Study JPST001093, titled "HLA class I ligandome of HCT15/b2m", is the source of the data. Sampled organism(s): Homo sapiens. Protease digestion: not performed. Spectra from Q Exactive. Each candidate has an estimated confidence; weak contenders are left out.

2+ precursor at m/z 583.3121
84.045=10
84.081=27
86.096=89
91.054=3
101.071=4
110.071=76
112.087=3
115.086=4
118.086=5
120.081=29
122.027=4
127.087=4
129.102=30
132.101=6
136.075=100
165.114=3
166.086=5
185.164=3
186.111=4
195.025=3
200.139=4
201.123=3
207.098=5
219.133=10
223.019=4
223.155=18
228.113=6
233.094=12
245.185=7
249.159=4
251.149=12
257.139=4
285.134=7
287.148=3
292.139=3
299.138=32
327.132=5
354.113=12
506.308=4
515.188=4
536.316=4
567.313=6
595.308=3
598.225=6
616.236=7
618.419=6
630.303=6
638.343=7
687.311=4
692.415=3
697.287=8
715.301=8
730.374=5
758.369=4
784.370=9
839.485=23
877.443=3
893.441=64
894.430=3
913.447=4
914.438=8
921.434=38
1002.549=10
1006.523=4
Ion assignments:
86.096 Imm-L/I
110.071 Imm-H
112.087 Imm-R-NH3
120.081 Imm-F
132.101 y(1)+
136.075 Imm-Y
223.155 internal-HL-CO
245.185 y(2)+
251.149 internal-HL
292.139 internal-PGH
299.138 a(2)+
327.132 b(2)+
536.316 y(5)+
630.303 b(4)+
692.415 y(6)+
784.370 b(6)+
839.485 y(7)+
893.441 a(7)+
921.434 b(7)+
1002.549 y(8)+
Proposed sequence: YYFRPGHLL, probability 99%
PTMs: none
Formula: C58H80N14O12
Monoisotopic mass: 1164.6080 Da
Error: +1.4 ppm
Bond coverage: 7 of 8
Organism: Homo sapiens
Observed mass: 1164.610 Da